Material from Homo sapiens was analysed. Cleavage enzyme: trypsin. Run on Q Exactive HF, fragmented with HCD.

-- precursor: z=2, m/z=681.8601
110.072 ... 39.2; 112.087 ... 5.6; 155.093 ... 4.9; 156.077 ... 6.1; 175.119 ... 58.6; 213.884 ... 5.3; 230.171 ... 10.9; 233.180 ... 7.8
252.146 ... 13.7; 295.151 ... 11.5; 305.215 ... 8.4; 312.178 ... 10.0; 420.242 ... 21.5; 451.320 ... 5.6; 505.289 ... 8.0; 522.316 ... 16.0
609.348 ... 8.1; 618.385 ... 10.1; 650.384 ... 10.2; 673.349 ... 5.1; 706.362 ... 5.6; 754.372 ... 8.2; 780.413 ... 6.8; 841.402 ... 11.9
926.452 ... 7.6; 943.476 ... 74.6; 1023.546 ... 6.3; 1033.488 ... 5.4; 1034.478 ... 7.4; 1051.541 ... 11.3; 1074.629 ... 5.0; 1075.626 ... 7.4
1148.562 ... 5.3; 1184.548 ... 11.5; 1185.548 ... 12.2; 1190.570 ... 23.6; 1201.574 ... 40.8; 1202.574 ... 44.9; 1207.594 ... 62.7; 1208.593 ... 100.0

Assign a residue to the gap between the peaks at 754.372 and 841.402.
The residue mass of serine (S) is 87.032, which matches the gap of 87.030.

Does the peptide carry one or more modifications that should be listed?
Yes, the following: a TMTpro tag on the N-terminus.

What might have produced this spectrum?
[TMTpro]-DYGNSPLHR
P(correct): 99%

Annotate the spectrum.
110.072 Imm-H; 112.087 Imm-R-NH3; 175.119 y1; 295.151 y2-NH3; 305.215 tag ion; 312.178 y2; 420.242 b1; 505.289 y4-NH3; 522.316 y4; 609.348 y5; 673.349 prec-NH3++; 706.362 y6-NH3; 754.372 b4; 780.413 y7; 841.402 b5; 926.452 y8-NH3; 943.476 y8; 1023.546 a7; 1051.541 b7

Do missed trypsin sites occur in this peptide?
None.

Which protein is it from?
Polypyrimidine tract-binding protein 1 (PTBP1, P26599), residues 455 to 463.

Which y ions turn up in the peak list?
y1, y2, y4, y5, y7 and y8.